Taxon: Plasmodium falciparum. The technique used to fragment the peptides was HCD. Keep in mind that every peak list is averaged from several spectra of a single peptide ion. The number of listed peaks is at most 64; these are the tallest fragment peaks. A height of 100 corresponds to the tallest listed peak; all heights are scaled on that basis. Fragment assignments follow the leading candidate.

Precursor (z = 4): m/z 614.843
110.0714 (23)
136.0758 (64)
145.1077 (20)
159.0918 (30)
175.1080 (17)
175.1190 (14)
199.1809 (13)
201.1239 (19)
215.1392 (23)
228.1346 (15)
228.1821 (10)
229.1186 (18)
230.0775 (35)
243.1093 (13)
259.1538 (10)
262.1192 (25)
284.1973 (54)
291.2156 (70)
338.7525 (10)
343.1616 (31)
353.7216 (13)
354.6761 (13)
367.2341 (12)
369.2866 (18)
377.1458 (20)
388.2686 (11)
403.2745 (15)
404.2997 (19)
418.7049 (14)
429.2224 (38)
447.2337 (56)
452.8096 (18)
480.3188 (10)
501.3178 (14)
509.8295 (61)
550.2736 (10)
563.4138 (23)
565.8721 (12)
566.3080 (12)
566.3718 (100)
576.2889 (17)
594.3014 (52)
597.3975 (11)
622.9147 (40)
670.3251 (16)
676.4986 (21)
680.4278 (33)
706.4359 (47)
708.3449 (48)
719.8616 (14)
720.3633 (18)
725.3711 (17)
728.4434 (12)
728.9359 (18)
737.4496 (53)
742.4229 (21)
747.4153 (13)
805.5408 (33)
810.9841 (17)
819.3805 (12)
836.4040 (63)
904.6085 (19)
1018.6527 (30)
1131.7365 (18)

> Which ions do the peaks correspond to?
y1 +K[iTRAQ4plex] (291.2156); y2 +K[iTRAQ4plex] (563.4138); y3 +L (676.4986); y3++ (338.7525); y4 +E (805.5408); y4++ (403.2745); y5 +V (904.6085); y5++ (452.8096); y6 +N (1018.6527); y6++ (509.8295); y7 +L (1131.7365); y7++ (566.3718); y8++ +I (622.9147); y9++ +D (680.4278); y10++ +N (737.4496); y11++ +F (810.9841); b1 +[iTRAQ4plex]-N (259.1538); b3 +ST (447.2337); b4 +F (594.3014); b5 +N (708.3449); b6 +Q (836.4040); y6-NH3++ (501.3178); y10-H2O++ (728.4434); y10-NH3++ (728.9359); b3-H2O (429.2224); b4-H2O (576.2889); b6-NH3 (819.3805); a4 (566.3080); int(DI-CO) (201.1239); int(LN) (228.1346); int(DI) (229.1186); int(ND) (230.0775); int(NQ) (243.1093); int(FN) (262.1192); int(NDI) (343.1616); int(FND) (377.1458); cleaved tag (145.1077)

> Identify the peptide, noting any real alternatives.
[iTRAQ4plex]-NSTFNQFNDILNVELK[iTRAQ4plex]K[iTRAQ4plex], 0.99

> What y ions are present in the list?
y1, y2, y3, y4, y5, y6, y7, y8, y9, y10 and y11.

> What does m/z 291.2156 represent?
The signal at m/z 291.2156 corresponds to y1, namely the last residue (K), charge 1+.

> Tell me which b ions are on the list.
b1, b3, b4, b5 and b6.